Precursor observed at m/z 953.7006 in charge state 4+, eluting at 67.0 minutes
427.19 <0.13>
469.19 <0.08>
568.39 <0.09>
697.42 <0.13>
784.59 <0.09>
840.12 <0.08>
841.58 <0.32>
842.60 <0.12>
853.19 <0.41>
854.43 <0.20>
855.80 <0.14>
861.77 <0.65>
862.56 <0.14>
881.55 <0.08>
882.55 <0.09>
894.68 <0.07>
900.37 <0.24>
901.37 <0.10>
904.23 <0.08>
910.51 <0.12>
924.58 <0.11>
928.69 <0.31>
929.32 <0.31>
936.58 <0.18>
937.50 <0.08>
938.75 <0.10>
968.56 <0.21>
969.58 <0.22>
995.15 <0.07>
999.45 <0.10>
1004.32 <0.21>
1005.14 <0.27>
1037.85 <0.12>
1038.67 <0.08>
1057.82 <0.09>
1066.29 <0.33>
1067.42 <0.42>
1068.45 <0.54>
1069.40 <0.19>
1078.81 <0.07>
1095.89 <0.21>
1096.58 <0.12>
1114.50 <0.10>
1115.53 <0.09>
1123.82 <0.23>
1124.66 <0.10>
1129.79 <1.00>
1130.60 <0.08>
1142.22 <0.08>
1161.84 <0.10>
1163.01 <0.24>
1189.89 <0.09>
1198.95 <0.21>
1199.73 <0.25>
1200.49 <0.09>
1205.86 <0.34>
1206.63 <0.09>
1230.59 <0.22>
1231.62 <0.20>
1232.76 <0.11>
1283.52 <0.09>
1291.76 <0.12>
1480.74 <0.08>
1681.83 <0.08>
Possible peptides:
1. TPEVTC(+71.04)VVVDVSHEDPEVQFNWYVDGVEVHNAK, 0.80
2. none of these, 0.20
Observed mass: 3810.773 Da
Peak assignments: y4+ at 469.19, y5+ at 568.39, y6+ at 697.42, y8+ at 853.19, y9+ at 968.56, y10+ at 1067.42, y11+ at 1230.59, y18++ at 1066.29, y24+++ at 938.75, b4+ at 427.19, b8+ at 900.37, b9+ at 999.45, b10+ at 1114.50, b15+ at 1681.83, b15++ at 841.58, b19++ at 1068.45, b22++ at 1291.76, b10-H2O+ at 1096.58, b18-H2O++ at 995.15, b21++ or b31+++ at 1198.95, b8+ 13C at 901.37, b10+ 13C at 1115.53, y11+ 13C at 1231.62

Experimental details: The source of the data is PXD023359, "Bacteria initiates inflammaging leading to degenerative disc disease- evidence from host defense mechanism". The sample material stems from Homo sapiens. Recorded for this sample: clinical group: herniated disc. Proteolysis was carried out with trypsin. The fragmentation method was CID, and the measurements were made on LTQ Orbitrap Velos. The fragment scans are low resolution (about ±0.5 m/z).